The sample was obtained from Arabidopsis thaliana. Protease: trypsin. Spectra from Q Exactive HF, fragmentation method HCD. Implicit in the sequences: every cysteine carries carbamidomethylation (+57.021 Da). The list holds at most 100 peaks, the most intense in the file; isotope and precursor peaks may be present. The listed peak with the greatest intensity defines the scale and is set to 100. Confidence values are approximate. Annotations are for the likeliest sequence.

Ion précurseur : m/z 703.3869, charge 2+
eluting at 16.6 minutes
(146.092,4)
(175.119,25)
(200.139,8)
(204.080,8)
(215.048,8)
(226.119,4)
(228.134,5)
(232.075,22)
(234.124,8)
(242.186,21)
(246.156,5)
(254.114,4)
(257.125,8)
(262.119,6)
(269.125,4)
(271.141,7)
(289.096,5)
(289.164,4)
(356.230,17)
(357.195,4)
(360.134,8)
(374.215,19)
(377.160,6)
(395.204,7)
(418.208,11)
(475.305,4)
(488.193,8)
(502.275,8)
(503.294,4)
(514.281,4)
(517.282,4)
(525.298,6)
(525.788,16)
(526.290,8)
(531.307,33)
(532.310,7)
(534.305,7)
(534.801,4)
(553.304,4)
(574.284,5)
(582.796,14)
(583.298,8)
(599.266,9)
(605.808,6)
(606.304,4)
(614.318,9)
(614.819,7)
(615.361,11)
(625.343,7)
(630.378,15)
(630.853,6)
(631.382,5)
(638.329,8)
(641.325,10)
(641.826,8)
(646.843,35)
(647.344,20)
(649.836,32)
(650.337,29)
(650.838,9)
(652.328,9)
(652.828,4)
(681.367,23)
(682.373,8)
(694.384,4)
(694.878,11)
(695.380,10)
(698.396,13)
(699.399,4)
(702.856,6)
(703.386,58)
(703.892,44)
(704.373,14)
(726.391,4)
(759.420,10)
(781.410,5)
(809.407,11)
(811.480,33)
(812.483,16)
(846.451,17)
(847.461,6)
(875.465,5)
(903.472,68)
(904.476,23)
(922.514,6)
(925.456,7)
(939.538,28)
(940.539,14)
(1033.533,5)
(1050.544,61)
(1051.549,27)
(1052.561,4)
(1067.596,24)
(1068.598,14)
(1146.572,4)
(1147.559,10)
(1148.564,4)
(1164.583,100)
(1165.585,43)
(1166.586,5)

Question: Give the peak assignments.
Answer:
175.119,y1+
531.307,y4+
630.378,y5+
759.420,y6+
846.451,y7+
903.472,y8+
1050.544,y9+
1164.583,y10+
582.796,y10++
646.843,y11++
242.186,b2+
356.230,b3+
503.294,b4+
875.465,b8+
514.281,y4-NH3+
1146.572,y10-H2O+
1147.559,y10-NH3+
574.284,y10-NH3++
638.329,y11-NH3++
475.305,a4+
694.384,precursor-H2O++
694.878,precursor-NH3++
703.386,precursor++
234.124,internal NF-CO
262.119,internal NF
357.195,internal PMK
532.310,y4+ isotope
583.298,y10++ isotope
631.382,y5+ isotope
647.344,y11++ isotope
695.380,precursor-NH3++ isotope
703.892,precursor++ isotope
847.461,y7+ isotope
904.476,y8+ isotope
1051.549,y9+ isotope
1052.561,y9+ 2nd isotope
1148.564,y10-NH3+ isotope
1165.585,y10+ isotope
1166.586,y10+ 2nd isotope

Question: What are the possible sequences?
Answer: IKNFGSEVPMKR
Confidence in the match: very strong, 99%

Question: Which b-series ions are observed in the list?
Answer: b2, b3, b4 and b8.

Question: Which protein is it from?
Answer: NADPH-dependent aldehyde reductase 1, chloroplastic (ChlADR1, Q9FZ42), residues 239 to 250 (other genes whose proteins hold it: 2).

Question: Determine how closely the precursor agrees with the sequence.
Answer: Calc. m/z 703.3847, error +3.2 ppm.

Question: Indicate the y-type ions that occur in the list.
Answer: y1, y4, y5, y6, y7, y8, y9, y10 and y11.